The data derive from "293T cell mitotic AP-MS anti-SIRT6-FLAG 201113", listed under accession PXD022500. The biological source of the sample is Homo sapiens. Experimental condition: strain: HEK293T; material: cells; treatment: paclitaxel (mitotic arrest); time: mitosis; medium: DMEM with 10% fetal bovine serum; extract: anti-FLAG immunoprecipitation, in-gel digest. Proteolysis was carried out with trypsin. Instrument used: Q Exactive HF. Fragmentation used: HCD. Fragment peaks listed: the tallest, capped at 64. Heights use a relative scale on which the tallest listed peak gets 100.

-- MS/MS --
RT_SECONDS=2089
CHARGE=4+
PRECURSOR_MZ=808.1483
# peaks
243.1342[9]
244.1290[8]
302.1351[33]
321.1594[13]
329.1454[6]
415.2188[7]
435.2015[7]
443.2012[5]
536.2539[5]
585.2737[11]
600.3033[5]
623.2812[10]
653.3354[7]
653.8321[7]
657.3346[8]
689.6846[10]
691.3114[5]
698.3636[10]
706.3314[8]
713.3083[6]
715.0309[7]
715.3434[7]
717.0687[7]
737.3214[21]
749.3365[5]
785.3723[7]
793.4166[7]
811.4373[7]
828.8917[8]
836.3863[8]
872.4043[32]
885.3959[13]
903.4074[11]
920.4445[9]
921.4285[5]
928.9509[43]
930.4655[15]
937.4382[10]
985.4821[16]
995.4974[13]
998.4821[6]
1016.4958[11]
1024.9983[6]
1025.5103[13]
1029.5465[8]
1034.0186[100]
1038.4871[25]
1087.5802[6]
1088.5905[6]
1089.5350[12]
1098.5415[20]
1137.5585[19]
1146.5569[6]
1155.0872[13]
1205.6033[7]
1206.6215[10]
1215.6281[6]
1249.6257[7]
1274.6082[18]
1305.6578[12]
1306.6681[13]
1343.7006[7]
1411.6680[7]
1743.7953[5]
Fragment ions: 243.1342 int(EL); 302.1351 b3+; 321.1594 y2+; 415.2188 b4+; 435.2015 y3+; 536.2539 y4+; 623.2812 y5+; 657.3346 y18+++; 689.6846 y19+++; 706.3314 y12++; 737.3214 y6+; 785.3723 y14++; 828.8917 y15++; 836.3863 y7+; 872.4043 y16++; 903.4074 b10-H2O+; 920.4445 y17-NH3++; 921.4285 b10+; 928.9509 y17++; 937.4382 y8+; 985.4821 y18++; 1016.4958 b11-H2O+; 1024.9983 y19-H2O++; 1025.5103 y19-NH3++; 1034.0186 y19++; 1038.4871 y9+; 1089.5350 y20-H2O++; 1098.5415 y20++; 1137.5585 y10+; 1146.5569 y21-NH3++; 1155.0872 y21++; 1205.6033 y22++; 1274.6082 y11+; 1411.6680 y12+; 1743.7953 y16+
Possible sequences:
1. TAELSGSSSTLEPIISSSAHHVTTVNSTNC[Propionamide]K	leaning, 75%